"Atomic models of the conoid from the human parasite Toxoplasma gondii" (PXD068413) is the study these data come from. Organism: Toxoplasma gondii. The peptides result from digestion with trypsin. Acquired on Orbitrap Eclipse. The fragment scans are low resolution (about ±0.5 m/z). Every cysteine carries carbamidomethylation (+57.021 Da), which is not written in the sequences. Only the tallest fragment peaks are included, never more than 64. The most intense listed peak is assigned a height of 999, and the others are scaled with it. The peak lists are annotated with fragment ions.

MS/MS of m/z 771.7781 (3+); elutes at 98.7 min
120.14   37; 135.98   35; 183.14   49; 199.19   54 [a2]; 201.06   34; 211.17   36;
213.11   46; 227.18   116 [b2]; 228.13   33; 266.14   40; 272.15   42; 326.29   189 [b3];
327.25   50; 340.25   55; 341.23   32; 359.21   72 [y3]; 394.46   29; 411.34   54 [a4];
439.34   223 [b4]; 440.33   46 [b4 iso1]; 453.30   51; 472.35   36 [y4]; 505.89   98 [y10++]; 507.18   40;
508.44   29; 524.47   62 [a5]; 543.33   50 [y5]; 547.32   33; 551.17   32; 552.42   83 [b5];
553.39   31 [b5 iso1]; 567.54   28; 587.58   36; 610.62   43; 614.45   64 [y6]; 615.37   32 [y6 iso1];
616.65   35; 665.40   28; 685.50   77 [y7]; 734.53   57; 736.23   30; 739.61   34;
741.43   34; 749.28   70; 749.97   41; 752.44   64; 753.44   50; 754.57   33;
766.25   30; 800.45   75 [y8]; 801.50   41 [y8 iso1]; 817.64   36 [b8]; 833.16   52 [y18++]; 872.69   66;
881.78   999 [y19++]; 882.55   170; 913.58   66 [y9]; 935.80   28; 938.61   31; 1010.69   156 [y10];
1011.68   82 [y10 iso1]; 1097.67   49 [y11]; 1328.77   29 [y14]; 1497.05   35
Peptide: LLVLLPPAPASGSSPLDAAALSPR
Match probability: 99%
Molecular formula: C105H177N27O31
Theoretical neutral mass: 2312.3104 Da
Mass error: +0.9 ppm
Intensity explained: 64%
Order not shown by the fragments: P7-A8, P9-A10, S11-S13, S22-R24